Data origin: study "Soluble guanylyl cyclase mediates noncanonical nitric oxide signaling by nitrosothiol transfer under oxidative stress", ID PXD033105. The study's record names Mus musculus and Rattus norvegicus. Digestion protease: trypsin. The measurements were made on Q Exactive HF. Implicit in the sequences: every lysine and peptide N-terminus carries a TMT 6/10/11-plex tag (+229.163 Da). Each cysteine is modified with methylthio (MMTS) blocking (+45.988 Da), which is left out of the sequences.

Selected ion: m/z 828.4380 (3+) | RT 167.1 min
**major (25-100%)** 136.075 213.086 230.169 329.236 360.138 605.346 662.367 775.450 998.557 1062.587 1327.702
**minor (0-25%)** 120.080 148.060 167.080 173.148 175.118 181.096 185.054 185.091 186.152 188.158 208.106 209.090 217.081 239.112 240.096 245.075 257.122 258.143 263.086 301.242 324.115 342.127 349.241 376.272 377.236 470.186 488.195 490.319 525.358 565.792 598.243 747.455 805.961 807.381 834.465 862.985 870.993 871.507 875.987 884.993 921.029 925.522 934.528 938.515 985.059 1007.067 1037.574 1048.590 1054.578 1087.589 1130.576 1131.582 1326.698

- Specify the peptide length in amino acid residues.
  A total of 18 residues.

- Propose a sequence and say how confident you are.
  1) FLDGIYVSEKGTVQQPDE (confidence 0.99)

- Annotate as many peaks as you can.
  m/z 230.169: cleaved tag
m/z 360.138: y3
m/z 605.346: b3
m/z 1062.587: b15++
m/z 136.075: imm. Y
m/z 213.086: PD internal
m/z 775.450: b5
m/z 998.557: b14++
m/z 662.367: b4
m/z 884.993: b12++
m/z 377.236: b1
m/z 934.528: b13++
m/z 263.086: y2
m/z 805.961: b10++
m/z 938.515: b6
m/z 185.091: PD-CO internal
m/z 747.455: a5
m/z 120.080: imm. F
m/z 349.241: a1
m/z 470.186: y4-H2O
m/z 925.522: b13-H2O++
m/z 490.319: b2
m/z 217.081: SE internal
m/z 245.075: y2-H2O
m/z 834.465: b11++
m/z 875.987: b12-H2O++
m/z 342.127: y3-H2O
m/z 1037.574: b7
m/z 257.122: QQ internal
m/z 258.143: GTV internal
m/z 598.243: y5-H2O
m/z 148.060: y1
m/z 488.195: y4

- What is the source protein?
  Large ribosomal subunit protein uL6 (Rpl9, P17077, Rattus norvegicus), residues 175 to 192; it is shared, with other genes numbering 2.

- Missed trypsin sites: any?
  1, namely after K10.

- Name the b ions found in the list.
  b1, b2, b3, b4, b5, b6, b7, b10, b11, b12, b13, b14 and b15.

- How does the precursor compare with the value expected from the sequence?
  m/z (calc) = 828.4405; error = -3.0 ppm.